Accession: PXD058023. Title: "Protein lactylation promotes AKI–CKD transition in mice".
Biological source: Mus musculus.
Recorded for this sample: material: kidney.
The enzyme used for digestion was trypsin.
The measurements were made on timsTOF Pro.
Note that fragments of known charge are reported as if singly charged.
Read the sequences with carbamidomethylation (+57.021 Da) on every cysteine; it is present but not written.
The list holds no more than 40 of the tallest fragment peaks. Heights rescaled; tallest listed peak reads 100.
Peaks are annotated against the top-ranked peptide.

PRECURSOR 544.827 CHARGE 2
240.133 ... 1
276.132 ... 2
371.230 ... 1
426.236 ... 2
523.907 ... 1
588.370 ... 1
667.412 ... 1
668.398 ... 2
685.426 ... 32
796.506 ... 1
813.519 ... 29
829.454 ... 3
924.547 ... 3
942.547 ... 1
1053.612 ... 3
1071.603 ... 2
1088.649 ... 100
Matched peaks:
- y4, 588.37
- y5 +P, 685.43
- y6 +K, 813.52
- b2 +FQ, 276.13
- b6, 829.45
- b7 +L, 942.55
- y3-NH3, 371.23
- y5-NH3, 668.40
- prec, 1088.65
- internal PK(+72.02)Q, 426.24
Best match: FQKPK(+72.02)QLK, moderate